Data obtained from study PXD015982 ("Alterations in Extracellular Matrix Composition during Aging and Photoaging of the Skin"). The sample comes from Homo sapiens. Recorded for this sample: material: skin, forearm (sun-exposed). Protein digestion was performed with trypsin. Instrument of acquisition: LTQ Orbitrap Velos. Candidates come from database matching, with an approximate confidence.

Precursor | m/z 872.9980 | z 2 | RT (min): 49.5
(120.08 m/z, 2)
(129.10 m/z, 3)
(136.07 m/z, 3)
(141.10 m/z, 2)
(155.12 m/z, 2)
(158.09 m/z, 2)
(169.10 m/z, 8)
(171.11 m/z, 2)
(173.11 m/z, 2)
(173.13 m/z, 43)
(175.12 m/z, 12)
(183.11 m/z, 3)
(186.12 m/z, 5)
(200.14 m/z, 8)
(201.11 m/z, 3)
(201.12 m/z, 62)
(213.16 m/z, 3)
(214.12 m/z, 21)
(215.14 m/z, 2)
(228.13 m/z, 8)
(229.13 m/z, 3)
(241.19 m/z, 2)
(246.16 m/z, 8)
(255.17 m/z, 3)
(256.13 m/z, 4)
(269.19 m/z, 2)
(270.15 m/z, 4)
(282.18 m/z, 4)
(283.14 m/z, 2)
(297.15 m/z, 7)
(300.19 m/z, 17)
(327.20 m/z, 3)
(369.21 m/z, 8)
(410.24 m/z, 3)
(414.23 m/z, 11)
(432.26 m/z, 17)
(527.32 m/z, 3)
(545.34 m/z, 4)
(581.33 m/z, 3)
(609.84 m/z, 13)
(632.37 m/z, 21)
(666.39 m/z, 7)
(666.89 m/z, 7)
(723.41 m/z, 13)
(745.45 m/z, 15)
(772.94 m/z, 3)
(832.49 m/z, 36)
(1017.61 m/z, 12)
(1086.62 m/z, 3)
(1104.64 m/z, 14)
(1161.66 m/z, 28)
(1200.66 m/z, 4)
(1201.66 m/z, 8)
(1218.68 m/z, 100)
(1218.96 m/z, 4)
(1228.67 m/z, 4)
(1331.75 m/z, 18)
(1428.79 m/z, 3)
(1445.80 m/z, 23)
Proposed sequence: SLVNLGGSK[Carbamidomethyl]SISISVAR (0.90)
PTMs: carbamidomethylation on K9 | Calculated mass: 1743.9843 Da | Mass error: -1.6 ppm | Explained intensity: 88% | Backbone bonds with an ion: 14 of 16 | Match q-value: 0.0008 | Protein match: Keratin, type II cytoskeletal 1 (KRT1, P04264) | Order not shown by the fragments: S1-L2, S14-V15
Ion assignments:
y1-NH3: 158.09
LG internal: 171.11
a2: 173.13
y1: 175.12
b2-H2O: 183.11
VN-CO internal: 186.12
NL-CO internal: 200.14
b2: 201.12
LV internal: 213.16
VN internal: 214.12
NL internal: 228.13
y2-NH3: 229.13
y2: 246.16
b3-H2O: 282.18
b3: 300.19
LVN internal: 327.20
b4: 414.23
y4: 432.26
b5: 527.32
y5: 545.34
y11^2: 581.33
y12^2: 609.84
y6: 632.37
y13^2: 666.39
y14^2: 723.41
y7: 745.45
y15^2: 772.94
y8: 832.49
y9: 1017.61
y10-H2O: 1086.62
y10: 1104.64
y11: 1161.66
b12: 1200.66
y12-NH3: 1201.66
y12: 1218.68
y13: 1331.75
y14-NH3: 1428.79
y14: 1445.80